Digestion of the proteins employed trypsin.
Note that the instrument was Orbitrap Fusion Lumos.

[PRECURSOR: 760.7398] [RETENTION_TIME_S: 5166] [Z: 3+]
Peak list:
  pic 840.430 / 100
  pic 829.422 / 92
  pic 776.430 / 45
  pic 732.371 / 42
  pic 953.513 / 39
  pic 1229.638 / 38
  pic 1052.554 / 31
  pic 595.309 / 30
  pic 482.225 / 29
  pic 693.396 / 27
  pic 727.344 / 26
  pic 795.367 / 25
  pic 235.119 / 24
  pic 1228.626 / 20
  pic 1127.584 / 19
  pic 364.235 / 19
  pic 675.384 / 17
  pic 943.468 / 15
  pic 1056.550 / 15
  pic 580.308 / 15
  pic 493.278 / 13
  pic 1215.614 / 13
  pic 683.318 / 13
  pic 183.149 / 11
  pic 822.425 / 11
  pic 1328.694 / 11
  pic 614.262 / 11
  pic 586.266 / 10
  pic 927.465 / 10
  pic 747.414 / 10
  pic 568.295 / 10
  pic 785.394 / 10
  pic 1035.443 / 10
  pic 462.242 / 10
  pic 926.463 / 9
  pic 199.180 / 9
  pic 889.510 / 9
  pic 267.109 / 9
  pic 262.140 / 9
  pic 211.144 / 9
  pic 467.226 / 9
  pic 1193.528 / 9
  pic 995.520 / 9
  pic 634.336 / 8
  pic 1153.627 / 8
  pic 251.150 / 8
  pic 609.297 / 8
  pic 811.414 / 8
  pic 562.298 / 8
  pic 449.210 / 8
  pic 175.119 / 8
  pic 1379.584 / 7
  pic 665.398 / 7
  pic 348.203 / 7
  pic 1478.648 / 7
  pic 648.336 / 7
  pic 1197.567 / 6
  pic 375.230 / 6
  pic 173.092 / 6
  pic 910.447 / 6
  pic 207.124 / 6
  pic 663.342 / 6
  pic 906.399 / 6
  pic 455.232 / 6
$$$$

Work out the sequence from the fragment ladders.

Precursor m/z = 760.7398, charge = 3+, neutral mass = 2279.198 Da.

Stepping through the y ions from the C-terminus, beginning from water plus a proton (19.018):
y2 262.140: +243.122 = tentatively D + K, or R + S, order unknown
y4 482.225: +220.085 = tentatively G + Y, order unknown
y5 595.309: +113.084 = L/I
y6 732.371: +137.062 = H
y7 829.422: +97.051 = P
y8 943.468: +114.046 = N
y9 1056.550: +113.082 = L/I
y10 1127.584: +71.034 = A
y11 1228.626: +101.042 = T
Spacing between the final y ion and MH+: 1051.58 = an open gap

b ions: N-terminus first, starting mass one proton (1.007):
b? 364.235: +363.228 = an open gap
b? 493.278: +129.043 = E
b? 580.308: +87.030 = S
b? 693.396: +113.088 = L/I
b? 840.430: +147.034 = M(+15.99)
b? 953.513: +113.083 = L/I
b? 1153.627: +200.114 = tentatively L/I + S, or T + V, order unknown

Joining the ladders at b 953.513 and y 1228.626: 99.07 = V

Putting the steps together: <gap 363.228>ESLM(ox)LVTALNPHL<gap 220.085><gap 243.122>. This is not a full sequence. L is written for L/I.

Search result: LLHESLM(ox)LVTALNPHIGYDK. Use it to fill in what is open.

LLH accounts for the 363.228 gap (calc. 363.227).
GY accounts for the 220.085 gap (calc. 220.085).
DK accounts for the 243.122 gap (calc. 243.122).
The peptide's calculated mass is 2279.198 Da.

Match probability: 0.99
Interpreted peaks: 840.430 is b7, 829.422 is y7, 776.430 is b7-CH4SO, 732.371 is y6, 953.513 is b8, 595.309 is y5, 482.225 is y4, 693.396 is b6, 235.119 is internal-PH, 1228.626 is y11, 1127.584 is y10, 364.235 is b3, 675.384 is b6-H2O, 943.468 is y8, 1056.550 is y9, 580.308 is b5, 493.278 is b4, 683.318 is internal-PHIGYD, 822.425 is b7-H2O, 199.180 is a2, 889.510 is b8-CH4SO, 267.109 is internal-HE, 262.140 is y2, 467.226 is internal-LHES, 1153.627 is b10, 251.150 is internal-LH, 811.414 is y7-H2O, 562.298 is b5-H2O, 665.398 is a6, 348.203 is internal-PHI, 173.092 is internal-TA, 207.124 is internal-PH-CO
Probably mixed in: LGDPLDENTLYGPLHSADSIR (3+, m/z 761.71): 175.119 is y1, 648.336 is y6, 785.394 is y7, 1052.554 is y10, 1215.614 is y11, 1328.694 is y12